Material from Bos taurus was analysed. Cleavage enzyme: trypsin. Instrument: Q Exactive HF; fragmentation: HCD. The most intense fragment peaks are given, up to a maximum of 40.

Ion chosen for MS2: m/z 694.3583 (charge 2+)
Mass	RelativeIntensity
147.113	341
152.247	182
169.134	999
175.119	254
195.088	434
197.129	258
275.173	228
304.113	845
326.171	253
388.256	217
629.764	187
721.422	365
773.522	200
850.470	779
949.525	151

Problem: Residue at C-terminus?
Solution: Lysine, i.e. K.

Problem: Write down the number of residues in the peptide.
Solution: 12 residues long.

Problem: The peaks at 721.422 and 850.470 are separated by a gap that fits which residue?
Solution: The residue mass of glutamate (E) is 129.043, which matches the gap of 129.048.

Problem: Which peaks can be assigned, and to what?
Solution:
  850.47 y7
  721.42 y6
  147.11 y1
  326.17 EPV internal
  275.17 y2
  388.26 y3
  949.53 y8

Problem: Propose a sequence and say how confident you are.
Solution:
* (pyro)-QTEPVEAYVIQK, 99%

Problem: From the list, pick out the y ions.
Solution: y1, y2, y3, y6, y7 and y8.

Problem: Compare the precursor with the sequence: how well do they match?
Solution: Compared with the calculated m/z (694.3588), the error amounts to -0.8 ppm.